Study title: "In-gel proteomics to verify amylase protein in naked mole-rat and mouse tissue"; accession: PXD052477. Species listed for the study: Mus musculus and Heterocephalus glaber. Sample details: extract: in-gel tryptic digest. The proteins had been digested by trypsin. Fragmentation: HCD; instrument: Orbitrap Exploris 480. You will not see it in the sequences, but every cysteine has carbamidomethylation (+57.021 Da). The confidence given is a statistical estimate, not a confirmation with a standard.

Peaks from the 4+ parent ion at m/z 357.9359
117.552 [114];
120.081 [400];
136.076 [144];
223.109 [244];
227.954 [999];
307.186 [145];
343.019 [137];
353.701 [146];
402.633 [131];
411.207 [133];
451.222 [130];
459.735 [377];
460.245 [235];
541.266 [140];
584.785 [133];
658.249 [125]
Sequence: LFSYPDTHRHR (confidence 0.99)
Elemental formula: C64H93N21O17
Theoretical neutral mass: 1427.7058 Da
Precursor mass error: +6.1 ppm
Share of listed intensity explained: 43%
Bonds covered: 5 of 10
Observed mass: 1427.714 Da
Residues whose order the peaks leave open: L1-F2, T7-R11
Labelled peaks: 353.701: y5++; 411.207: y6++; 459.735: y7++; 541.266: y8++; 584.785: y9++; 451.222: y7-NH3++; 120.081: F immonium; 136.076: Y immonium